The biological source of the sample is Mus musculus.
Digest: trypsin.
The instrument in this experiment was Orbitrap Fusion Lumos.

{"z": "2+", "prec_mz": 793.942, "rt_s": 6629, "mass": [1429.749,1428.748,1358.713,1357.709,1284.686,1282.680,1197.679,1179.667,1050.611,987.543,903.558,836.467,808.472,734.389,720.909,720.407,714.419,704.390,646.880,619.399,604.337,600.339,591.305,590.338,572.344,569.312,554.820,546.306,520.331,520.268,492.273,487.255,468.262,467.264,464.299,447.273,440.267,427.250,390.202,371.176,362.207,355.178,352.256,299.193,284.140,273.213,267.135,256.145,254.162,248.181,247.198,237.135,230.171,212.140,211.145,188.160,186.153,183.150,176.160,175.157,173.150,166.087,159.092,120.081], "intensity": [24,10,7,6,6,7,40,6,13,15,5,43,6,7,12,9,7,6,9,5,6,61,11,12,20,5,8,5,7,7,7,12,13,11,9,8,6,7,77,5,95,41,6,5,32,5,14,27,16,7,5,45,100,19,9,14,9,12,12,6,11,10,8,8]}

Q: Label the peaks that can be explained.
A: 166.09 [y1 +F], 267.14 [y2 +T], 734.39 [y6], 987.54 [y8 +PR], 1197.68 [y10 +PL], 390.20 [b1 +[TMT6plex]-C[Carbamidomethyl]], 487.26 [b2 +P], 600.34 [b3 +L], 427.25 [b5^2 +PR], 604.34 [b8^2 +PWA], 1179.67 [y10-H2O], 590.34 [y10-H2O^2], 836.47 [b5-NH3], 467.26 [b6-NH3^2], 362.21 [a1], 572.34 [a3], 183.15 [internal PL-CO], 211.15 [internal PL], 254.16 [internal PR], 256.15 [internal PW-CO], 284.14 [internal PW], 355.18 [internal PWA], 464.30 [internal PLPR], 468.26 [internal PWAL], 569.31 [internal PWALT], 120.08 [Imm-F], 159.09 [Imm-W], 230.17 [tag ion]

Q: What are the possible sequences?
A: [TMT6plex]-C[Carbamidomethyl]PLPRPWALTF
Certainty: 99%